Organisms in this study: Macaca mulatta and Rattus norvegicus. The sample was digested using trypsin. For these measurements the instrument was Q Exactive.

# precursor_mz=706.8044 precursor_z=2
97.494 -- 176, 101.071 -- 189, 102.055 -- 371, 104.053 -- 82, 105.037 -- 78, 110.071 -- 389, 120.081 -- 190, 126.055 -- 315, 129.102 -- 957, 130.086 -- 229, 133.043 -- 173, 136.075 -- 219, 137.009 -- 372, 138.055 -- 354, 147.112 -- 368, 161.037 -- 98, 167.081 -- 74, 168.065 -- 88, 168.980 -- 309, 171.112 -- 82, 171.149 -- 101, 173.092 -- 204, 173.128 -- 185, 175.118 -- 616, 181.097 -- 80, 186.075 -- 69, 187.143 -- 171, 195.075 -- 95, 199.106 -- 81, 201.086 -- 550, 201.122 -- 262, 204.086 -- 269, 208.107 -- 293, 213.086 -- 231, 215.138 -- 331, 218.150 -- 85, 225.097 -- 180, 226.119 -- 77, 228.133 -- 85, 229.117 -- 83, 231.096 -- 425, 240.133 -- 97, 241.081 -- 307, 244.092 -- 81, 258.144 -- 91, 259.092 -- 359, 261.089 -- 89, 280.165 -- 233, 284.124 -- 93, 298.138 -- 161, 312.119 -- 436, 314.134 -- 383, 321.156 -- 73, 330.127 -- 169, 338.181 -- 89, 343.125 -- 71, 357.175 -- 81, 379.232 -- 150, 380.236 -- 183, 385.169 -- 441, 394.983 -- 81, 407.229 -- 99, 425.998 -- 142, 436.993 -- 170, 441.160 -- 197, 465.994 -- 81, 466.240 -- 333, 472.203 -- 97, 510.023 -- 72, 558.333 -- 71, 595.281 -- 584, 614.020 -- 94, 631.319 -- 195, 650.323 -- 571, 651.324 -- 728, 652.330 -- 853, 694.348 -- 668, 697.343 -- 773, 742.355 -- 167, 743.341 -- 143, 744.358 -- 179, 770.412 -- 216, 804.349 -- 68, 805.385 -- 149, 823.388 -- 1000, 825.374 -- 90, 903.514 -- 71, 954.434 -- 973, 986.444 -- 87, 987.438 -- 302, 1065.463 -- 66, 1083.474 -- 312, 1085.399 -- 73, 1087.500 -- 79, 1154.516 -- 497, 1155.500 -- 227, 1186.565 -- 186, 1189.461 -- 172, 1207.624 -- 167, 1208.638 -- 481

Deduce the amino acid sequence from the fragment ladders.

Precursor record: m/z 706.8044 | charge 2+ | neutral mass 1411.594 Da.

The y series goes from the C-terminus, and its starting value is water plus a proton (19.018):
y1 175.118: +156.100 = R
y2 338.181: +163.063 = Y
y3 466.240: +128.059 = Q
y4 595.281: +129.041 = E
y5 694.348: +99.067 = V
y6 823.388: +129.040 = E
y7 954.434: +131.046 = M
y8 1083.474: +129.040 = tentatively E
y9 1154.516: +71.042 = A
Subtract the last y ion from the whole peptide (MH+): 258.09 = tentatively E + E

b ions in order from the N-terminus, measured from a proton (1.007):
b2 259.092: +258.085 = tentatively E + E
b3 330.127: +71.035 = A

These singly charged ions give only part of the sequence: [258.085]A[129.040]MEVEQYR.

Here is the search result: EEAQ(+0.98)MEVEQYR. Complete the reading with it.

258.085 = EE (calculated 258.085)
129.040 = Q(+0.98) (calculated 129.043)
The whole peptide comes to 1411.593 Da, against 1411.594 measured.

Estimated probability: 0.99
Assignments:
y6	823.388
y7	954.434
y5	694.348
y1	175.118
y4	595.281
y9	1154.516
b3-H2O	312.119
a2	231.096
a1	102.055
b2	259.092
y3	466.240
y8	1083.474
b2-H2O	241.081
Imm-Y	136.075
b4-H2O	441.160
Imm-Q	101.071
b3	330.127
y6-H2O	805.385
y2	338.181
Imm-M	104.053
internal VEQ	357.175
y2-NH3	321.156
y8-H2O	1065.463